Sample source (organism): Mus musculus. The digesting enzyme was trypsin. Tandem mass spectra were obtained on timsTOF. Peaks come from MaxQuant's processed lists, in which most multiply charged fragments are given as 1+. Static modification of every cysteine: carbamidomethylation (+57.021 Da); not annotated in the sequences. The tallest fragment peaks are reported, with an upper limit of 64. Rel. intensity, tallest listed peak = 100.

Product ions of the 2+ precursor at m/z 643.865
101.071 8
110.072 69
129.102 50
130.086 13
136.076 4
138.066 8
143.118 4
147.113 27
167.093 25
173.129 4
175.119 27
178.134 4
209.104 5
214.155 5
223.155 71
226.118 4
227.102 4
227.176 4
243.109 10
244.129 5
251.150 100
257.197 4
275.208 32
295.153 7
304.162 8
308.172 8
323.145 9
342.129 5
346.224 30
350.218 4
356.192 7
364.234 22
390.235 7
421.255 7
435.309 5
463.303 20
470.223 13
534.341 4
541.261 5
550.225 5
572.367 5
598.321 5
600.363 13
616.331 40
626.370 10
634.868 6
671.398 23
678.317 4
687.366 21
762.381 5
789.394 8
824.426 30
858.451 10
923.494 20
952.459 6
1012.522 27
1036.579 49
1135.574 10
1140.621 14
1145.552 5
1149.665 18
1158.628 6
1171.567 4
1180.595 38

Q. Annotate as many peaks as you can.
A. 110.072 is Imm-H; 129.102 is y1-18; 130.086 is y1-17; 147.113 is y1; 209.104 is int. HA; 223.155 is a2; 227.102 is int. PE; 227.176 is int. LL; 244.129 is int. DK; 251.150 is b2; 257.197 is y2-18; 275.208 is y2; 308.172 is int. VHA; 342.129 is int. PED; 346.224 is b3-18; 350.218 is int. LVH; 364.234 is b3; 390.235 is y3; 421.255 is int. LVHA; 435.309 is a4; 463.303 is b4; 470.223 is int. PEDK; 572.367 is a5; 598.321 is y5-18; 600.363 is b5; 616.331 is y5; 671.398 is b6; 687.366 is y6; 824.426 is y7; 923.494 is y8; 1012.522 is b9; 1036.579 is y9; 1140.621 is b10; 1149.665 is y10

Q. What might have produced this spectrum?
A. HLLVHAPEDKK
Probability correct: 99%
Close rivals: none close